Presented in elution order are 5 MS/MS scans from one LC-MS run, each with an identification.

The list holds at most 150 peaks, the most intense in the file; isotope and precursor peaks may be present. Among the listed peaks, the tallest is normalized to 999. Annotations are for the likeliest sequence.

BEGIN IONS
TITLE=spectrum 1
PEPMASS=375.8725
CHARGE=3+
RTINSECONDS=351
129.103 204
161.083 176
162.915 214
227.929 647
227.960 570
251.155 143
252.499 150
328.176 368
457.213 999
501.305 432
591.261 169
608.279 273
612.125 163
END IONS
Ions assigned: 501.305 is y4, 251.155 is y4++, 328.176 is b3 +RGN, 457.213 is b4 +E, 129.103 is y1-H2O, 608.279 is b6-NH3
Interpretation: RGNEPAPEKK (fairly high)
Mods: none
Formula: C47H80N16O16
Protein: Stromal membrane-associated protein 2 (Smap2, Q7TN29)
Species: Mus musculus
Neutral mass: 1124.596 Da

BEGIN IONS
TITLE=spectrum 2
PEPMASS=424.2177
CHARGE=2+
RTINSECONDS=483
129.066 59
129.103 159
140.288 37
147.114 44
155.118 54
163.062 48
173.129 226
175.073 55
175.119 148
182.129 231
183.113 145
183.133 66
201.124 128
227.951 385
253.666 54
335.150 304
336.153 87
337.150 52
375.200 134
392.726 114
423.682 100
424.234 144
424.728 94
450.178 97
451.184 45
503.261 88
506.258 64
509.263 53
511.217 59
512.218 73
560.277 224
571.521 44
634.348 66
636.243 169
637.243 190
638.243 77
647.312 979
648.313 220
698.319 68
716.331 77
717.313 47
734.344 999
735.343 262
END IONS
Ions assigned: 175.119 is y1 +R, 375.200 is y3 +AE, 503.261 is y4 +Q, 560.277 is y5 +G, 647.312 is y6 +S, 734.344 is y7 +S, 201.124 is b2 +LS, 716.331 is y7-H2O, 717.313 is y7-NH3, 183.113 is b2-H2O, 173.129 is a2, 175.073 is internal SS, 648.313 is y6 iso1, 735.343 is y7 iso1
Interpretation: LSSGQAER (high)
Mods: none
Formula: C33H58N12O14
Protein: G protein-regulated inducer of neurite outgrowth 1 (Gprin1, Q3UNH4)
Species: Mus musculus
Neutral mass: 846.421 Da

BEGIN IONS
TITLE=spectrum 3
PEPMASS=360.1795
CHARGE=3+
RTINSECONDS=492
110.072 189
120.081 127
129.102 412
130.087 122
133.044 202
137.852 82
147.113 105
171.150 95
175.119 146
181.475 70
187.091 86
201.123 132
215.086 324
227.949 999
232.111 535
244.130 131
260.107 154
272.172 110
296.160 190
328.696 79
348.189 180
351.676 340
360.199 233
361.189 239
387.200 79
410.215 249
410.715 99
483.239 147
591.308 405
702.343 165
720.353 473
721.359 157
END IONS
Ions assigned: 147.113 is y1 +K, 348.189 is y3 +NS, 591.308 is y5 +DK, 296.160 is y5++, 720.353 is y6 +E, 410.215 is y7++ +V, 260.107 is b2 +C[+57.0215]V, 129.102 is y1-H2O, 130.087 is y1-NH3, 702.343 is y6-H2O, 351.676 is y6-H2O++, 133.044 is a1, 232.111 is a2, 244.130 is internal DK, 410.715 is y7++ iso1, 721.359 is y6 iso1
Interpretation: C[+57.0215]VVEDKNSK (high)
Mods: carbamidomethylation on C1
Formula: C43H75N13O17S
Neutral mass: 1077.517 Da

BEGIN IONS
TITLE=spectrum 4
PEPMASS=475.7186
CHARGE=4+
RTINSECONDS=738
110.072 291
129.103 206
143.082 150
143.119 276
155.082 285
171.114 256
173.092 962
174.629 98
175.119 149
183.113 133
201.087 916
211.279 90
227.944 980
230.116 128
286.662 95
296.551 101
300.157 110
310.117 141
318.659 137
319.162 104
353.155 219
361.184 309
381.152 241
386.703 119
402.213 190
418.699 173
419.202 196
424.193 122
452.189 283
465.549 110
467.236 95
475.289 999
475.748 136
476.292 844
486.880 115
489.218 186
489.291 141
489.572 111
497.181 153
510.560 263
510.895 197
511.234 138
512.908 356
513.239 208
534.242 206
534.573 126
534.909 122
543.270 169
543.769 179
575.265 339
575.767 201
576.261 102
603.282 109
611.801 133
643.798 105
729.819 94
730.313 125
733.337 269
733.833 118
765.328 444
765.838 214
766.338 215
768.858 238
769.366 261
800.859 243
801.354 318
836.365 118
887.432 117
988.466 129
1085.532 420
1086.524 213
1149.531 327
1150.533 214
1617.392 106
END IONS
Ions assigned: 175.119 is y1 +R, 361.184 is y3 +GE, 318.659 is y5++ +M[+15.9949]K, 418.699 is y7++ +AE, 1149.531 is y10 +PTD, 575.265 is y10++, 643.798 is y11++ +H, 729.819 is y13++ +GD, 486.880 is y13+++, 765.328 is y14++ +A, 510.560 is y14+++, 800.859 is y15++ +A, 534.242 is y15+++, 201.087 is b2 +AE, 300.157 is b3 +V, 286.662 is y5-CH4SO++, 386.703 is y7-CH4SO++, 988.466 is y9-CH4SO, 768.858 is y15-CH4SO++, 733.337 is b8-H2O, 173.092 is a2, 143.082 is internal AA, 143.119 is internal VA-CO, 171.114 is internal VA, 310.117 is internal GDH, 381.152 is internal AGDH, 110.072 is imm(H), 319.162 is y5++ iso1, 510.895 is y14+++ iso1, 511.234 is y14+++ iso2, 534.573 is y15+++ iso1, 534.909 is y15+++ iso2, 575.767 is y10++ iso1, 769.366 is y15-CH4SO++ iso1, 801.354 is y15++ iso1, 1150.533 is y10 iso1
Interpretation: AEVAAGDHPTDAEM[+15.9949]KGER (high)
Mods: oxidation on M14
Formula: C76H122N24O31S
Protein: Peptidyl-prolyl cis-trans isomerase FKBP4 (Fkbp4, P30416)
Species: Mus musculus
Neutral mass: 1898.845 Da

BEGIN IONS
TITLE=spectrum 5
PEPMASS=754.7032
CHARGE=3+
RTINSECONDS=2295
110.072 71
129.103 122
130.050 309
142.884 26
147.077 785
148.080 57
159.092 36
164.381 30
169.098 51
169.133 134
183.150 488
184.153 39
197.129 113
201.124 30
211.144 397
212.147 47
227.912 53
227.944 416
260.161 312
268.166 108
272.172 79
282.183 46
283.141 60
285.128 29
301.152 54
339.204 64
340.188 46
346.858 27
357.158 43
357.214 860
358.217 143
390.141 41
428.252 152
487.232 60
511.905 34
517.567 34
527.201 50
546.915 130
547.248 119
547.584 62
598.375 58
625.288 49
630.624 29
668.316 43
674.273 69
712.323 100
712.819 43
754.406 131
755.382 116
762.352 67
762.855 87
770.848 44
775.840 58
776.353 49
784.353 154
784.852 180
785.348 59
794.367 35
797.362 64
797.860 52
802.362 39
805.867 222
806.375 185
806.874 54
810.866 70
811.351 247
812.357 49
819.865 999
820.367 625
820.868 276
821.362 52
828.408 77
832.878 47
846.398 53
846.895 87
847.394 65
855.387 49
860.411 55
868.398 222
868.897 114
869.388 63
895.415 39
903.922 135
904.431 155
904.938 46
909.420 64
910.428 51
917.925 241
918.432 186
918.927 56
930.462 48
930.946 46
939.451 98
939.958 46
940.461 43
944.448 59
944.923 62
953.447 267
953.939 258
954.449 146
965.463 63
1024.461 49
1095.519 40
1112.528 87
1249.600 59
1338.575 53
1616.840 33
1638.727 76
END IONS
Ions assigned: 147.077 is y1 +Q, 260.161 is y2 +L, 357.214 is y3 +P, 428.252 is y4 +A, 712.323 is b11++, 784.353 is b13++ +SG, 1638.727 is b14 +A, 819.865 is b14++, 868.398 is b15++ +P, 917.925 is b16++ +V, 953.447 is b17++ +A, 130.050 is y1-NH3, 339.204 is y3-H2O, 340.188 is y3-NH3, 965.463 is y17-H2O++, 775.840 is b13-NH3++, 810.866 is b14-H2O++, 811.351 is b14-NH3++, 909.420 is b16-NH3++, 944.448 is b17-H2O++, 169.098 is internal AP, 169.133 is internal PV-CO, 183.150 is internal PL-CO, 197.129 is internal PV, 211.144 is internal PL, 268.166 is internal APV, 282.183 is internal APL, 110.072 is imm(H), 159.092 is imm(W), 148.080 is y1 iso1, 184.153 is internal PL-CO iso1, 212.147 is internal PL iso1, 358.217 is y3 iso1, 712.819 is b11++ iso1, 784.852 is b13++ iso1, 785.348 is b13++ iso2, 820.367 is b14++ iso1, 820.868 is b14++ iso2, 868.897 is b15++ iso1, 918.432 is b16++ iso1, 918.927 is b16++ iso2
Interpretation: EGKWQNVHFHC[+57.0215]SGAPVAPLQ (fairly high)
Mods: carbamidomethylation on C11
Formula: C101H148N30O28S
Neutral mass: 2261.088 Da

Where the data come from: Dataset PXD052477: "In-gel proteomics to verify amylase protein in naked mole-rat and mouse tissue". The study covers Mus musculus and Heterocephalus glaber. The digestion used trypsin. The peptide ions were fragmented by HCD; the mass spectrometer was Orbitrap Exploris 480.